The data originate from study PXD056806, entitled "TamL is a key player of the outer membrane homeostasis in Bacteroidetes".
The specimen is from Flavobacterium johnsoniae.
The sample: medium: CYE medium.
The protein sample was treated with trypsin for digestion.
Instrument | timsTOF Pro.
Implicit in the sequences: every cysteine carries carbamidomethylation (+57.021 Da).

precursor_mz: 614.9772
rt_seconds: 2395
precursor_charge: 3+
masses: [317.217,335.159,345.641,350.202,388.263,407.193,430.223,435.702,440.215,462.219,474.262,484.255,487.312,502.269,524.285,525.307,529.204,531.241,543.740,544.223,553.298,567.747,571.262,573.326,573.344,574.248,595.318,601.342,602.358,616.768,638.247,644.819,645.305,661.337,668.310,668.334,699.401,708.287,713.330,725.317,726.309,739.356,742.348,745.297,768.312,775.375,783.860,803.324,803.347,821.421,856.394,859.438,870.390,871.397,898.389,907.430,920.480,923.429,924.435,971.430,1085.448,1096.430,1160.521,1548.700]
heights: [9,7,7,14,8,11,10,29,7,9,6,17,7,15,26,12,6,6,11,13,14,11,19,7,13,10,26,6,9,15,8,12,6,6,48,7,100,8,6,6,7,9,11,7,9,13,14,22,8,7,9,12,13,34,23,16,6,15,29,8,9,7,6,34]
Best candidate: ID[Dehydrated]KYVTFAPSAPGHDSR
Confidence: very weak
Other possibilities: none found
Marked peaks: y9++ 462.219, b4-H2O 484.255, b4 502.269, y5 571.262, a5 573.344, b5 601.342, y6 668.310, y7 739.356, b8 920.480, y9 923.429